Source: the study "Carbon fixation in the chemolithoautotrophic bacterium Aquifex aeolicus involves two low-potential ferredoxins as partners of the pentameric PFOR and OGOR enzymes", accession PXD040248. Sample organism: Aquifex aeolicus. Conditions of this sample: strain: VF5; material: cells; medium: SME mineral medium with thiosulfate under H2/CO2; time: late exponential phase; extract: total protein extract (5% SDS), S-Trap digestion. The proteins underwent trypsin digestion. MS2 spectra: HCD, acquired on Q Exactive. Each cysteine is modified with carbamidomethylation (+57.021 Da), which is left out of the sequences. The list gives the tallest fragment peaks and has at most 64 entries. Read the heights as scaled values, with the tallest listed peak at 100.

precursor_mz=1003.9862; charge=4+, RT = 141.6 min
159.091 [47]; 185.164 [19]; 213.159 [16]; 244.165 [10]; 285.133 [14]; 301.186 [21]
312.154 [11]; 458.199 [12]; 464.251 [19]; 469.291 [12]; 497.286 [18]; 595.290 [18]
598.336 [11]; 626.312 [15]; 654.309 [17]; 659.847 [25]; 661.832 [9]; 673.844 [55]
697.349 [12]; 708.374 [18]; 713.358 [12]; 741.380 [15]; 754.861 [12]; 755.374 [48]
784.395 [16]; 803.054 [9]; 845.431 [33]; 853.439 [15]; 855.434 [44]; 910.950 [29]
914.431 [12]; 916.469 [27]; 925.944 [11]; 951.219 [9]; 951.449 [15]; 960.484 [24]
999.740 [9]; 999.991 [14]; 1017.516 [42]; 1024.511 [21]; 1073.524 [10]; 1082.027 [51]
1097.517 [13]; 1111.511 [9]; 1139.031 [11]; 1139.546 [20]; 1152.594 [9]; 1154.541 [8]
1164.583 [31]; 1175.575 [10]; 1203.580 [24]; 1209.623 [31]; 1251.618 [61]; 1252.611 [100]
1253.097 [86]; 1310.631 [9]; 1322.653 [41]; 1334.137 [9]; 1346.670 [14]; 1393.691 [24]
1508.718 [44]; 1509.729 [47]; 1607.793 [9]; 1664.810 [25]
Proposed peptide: VIFHTDAAPSLGHYPVDVQDWGVDAASFTAHLMYGPK (prob. 99%)
Modifications: none | Calculated mass: 4011.9254 Da | Precursor error: -2.4 ppm | Matched intensity: 78% | Backbone bonds with an ion: 31 of 36 | Observed mass: 4011.916 Da | Residues the ladder does not order: V1-I2, F3-H4, P9-L11, P36-K37
Fragment annotation:
m/z 159.091: imm W
m/z 185.164: a2
m/z 213.159: b2
m/z 244.165: y2
m/z 285.133: int(FH)
m/z 301.186: y3
m/z 312.154: int(PVD)
m/z 458.199: int(DWGV)
m/z 464.251: y4
m/z 469.291: a4
m/z 497.286: b4
m/z 595.290: y5
m/z 598.336: b5
m/z 626.312: y11^2
m/z 654.309: int(PVDVQD)
m/z 661.832: y12^2
m/z 673.844: b13^2
m/z 697.349: y13^2
m/z 708.374: y6
m/z 713.358: b6
m/z 754.861: y14^2
m/z 755.374: b14^2
m/z 784.395: b7
m/z 803.054: y22^3
m/z 845.431: y7
m/z 853.439: b16^2
m/z 855.434: b8
m/z 910.950: b17^2
m/z 916.469: y8
m/z 925.944: y17^2
m/z 960.484: b18^2
m/z 999.740: precursor-NH3^4
m/z 999.991: precursor-NH3^4 13C
m/z 1017.516: y9
m/z 1024.511: b19^2
m/z 1073.524: b20-NH3^2
m/z 1082.027: b20^2
m/z 1152.594: b11
m/z 1154.541: y21^2
m/z 1164.583: y10
m/z 1203.580: b22^2
m/z 1209.623: b12
m/z 1251.618: y11
m/z 1310.631: b24^2
m/z 1322.653: y12
m/z 1334.137: y24^2
m/z 1346.670: b13
m/z 1393.691: y13
m/z 1508.718: y14
m/z 1509.729: y14 13C
m/z 1607.793: y15
m/z 1664.810: y16